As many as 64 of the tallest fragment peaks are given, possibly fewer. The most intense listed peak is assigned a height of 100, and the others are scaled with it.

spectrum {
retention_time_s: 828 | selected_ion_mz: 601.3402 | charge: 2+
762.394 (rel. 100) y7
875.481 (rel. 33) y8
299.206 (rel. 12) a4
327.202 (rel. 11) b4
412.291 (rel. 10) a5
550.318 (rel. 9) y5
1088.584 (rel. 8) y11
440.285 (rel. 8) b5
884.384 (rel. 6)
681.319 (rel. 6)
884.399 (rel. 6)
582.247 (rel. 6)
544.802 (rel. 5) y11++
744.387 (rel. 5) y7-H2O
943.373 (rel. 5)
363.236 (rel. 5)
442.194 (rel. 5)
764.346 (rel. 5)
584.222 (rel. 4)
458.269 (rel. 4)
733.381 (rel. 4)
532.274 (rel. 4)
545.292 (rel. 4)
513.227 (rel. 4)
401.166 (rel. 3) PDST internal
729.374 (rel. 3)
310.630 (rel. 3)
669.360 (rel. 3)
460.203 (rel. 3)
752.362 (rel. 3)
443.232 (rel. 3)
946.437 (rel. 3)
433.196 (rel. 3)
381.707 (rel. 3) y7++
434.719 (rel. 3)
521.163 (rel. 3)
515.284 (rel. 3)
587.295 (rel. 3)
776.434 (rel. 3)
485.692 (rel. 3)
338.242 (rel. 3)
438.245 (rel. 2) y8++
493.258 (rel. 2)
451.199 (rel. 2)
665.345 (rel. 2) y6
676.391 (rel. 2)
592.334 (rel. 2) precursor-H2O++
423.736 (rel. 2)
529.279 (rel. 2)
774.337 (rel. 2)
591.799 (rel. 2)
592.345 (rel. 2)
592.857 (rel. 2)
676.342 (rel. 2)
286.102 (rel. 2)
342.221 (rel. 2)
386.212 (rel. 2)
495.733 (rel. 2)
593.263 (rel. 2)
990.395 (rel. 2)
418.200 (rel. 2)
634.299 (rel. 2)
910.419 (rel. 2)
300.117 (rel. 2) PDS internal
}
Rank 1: LGGVLPDSTSKK (highly likely)
Mods: none
Formula: C52H92N14O18
Monoisotopic mass: 1200.6714 Da
Error: -4.6 ppm
Bond coverage: 5 of 11
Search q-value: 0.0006
Protein: Pericentrin (PCNT, O95613)
Protein's organism: Homo sapiens
Precursor neutral mass: 1200.666 Da
Order taken from the database: G2-V4, S8-K12

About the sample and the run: This one is from Homo sapiens. Experimental condition: strain: HIEC-6; treatment: control IgG pull-down; extract: immunoprecipitation. Peptides were produced with trypsin as the protease. Data acquired on Bruker Daltonics timsTOF series.